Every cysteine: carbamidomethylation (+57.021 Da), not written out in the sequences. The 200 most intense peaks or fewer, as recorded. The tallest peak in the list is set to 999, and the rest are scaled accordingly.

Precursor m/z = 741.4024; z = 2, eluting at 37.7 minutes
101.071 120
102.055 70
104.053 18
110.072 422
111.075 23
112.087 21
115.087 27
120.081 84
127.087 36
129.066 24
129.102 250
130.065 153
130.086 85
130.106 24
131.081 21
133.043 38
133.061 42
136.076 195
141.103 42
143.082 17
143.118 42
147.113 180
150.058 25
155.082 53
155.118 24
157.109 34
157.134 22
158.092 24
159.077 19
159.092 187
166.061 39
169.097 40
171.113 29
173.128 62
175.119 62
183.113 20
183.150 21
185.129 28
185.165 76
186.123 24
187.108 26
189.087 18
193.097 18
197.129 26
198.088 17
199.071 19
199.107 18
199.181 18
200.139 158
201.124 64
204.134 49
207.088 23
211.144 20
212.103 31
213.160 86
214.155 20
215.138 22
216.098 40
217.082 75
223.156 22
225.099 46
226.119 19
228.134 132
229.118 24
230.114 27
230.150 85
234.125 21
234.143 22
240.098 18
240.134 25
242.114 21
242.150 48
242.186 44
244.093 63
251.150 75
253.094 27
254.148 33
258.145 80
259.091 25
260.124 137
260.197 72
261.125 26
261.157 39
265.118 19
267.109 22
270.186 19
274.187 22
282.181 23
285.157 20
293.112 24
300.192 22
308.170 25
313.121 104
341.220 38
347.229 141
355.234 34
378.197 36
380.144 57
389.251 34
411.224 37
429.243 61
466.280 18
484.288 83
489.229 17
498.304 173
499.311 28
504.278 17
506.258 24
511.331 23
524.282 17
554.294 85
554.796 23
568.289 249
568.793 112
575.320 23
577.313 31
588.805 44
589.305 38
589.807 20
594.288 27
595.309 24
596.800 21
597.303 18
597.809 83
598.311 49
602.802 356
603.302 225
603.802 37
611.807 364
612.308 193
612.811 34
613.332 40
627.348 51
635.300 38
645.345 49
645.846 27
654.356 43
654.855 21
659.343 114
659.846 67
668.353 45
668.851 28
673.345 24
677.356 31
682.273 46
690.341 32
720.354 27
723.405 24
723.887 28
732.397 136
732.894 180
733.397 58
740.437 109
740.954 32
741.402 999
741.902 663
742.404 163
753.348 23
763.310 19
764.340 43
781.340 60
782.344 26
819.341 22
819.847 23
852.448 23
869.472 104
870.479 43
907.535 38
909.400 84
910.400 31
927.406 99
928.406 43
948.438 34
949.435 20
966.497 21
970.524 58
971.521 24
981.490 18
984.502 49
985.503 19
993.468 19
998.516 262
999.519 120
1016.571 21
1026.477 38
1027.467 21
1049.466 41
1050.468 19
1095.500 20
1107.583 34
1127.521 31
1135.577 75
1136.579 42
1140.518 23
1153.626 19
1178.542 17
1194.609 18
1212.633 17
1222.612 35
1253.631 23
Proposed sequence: RILDEIEEHSIK
Reliability: 0.99
Molecular formula: C64H108N18O22 | Calculated monoisotopic mass: 1480.7886 Da | Precursor error: +1.1 ppm | Cleavages seen: 7 of 11 | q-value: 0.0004
Labelled peaks:
p++	741.40
p++ iso1	741.90
imm(H)	110.07
b10++	611.81
b10-H2O++	602.80
b8	998.52
y1-H2O	129.10
b9++	568.29
b10-H2O++ iso1	603.30
b10++ iso1	612.31
y1	147.11
p-NH3++	732.89
b4	498.30
p++ iso2	742.40
y3	347.23
p-H2O++	732.40
b8 iso1	999.52
b11-H2O++	659.34
b9++ iso1	568.79
b7	869.47
y1-NH3	130.09
y4	484.29
y10-H2O++	597.81
b9	1135.58
y2	260.20
imm(E)	102.06
b11-H2O++ iso1	659.85
int(SI)	201.12
int(SI-CO)	173.13
a8	970.52
p-NH3++ iso1	733.40
b5	627.35
y8	984.50
y10-H2O++ iso1	598.31
int(HS)	225.10
b11++	668.35
y2-H2O	242.19
b7 iso1	870.48
b9 iso1	1136.58
y5	613.33
b10-H2O++ iso2	603.80
b10	1222.61
b10++ iso2	612.81
a9	1107.58
b11++ iso1	668.85
b4 iso1	499.31
int(EE)	259.09
int(LD)	229.12
a8 iso1	971.52
y1-H2O iso1	130.11
b6-NH3	723.41
b7-NH3	852.45
int(HS-H2O)	207.09
imm(H) iso1	111.08
int(EH)	267.11
imm(R-NH3)	112.09
y8-H2O	966.50
int(SI-H2O)	183.11
y8 iso1	985.50
b8-NH3	981.49
y10-H2O	1194.61
y4-H2O	466.28

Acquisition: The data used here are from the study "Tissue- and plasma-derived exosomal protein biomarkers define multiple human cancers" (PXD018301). The study covers Homo sapiens and Mus musculus. The study profiles the proteome of exosomes and exomeres from cancer cell lines, tissue explants, plasma and other bodily fluids to find pan-exosome markers and cancer-specific exosomal protein biomarkers. Sample details: strain: 4T1 (breast cancer cell line); material: exosomes from cell culture supernatant; extract: sequential ultracentrifugation, tryptic digest. Cleavage enzyme: trypsin. Precursor fragmentation: HCD.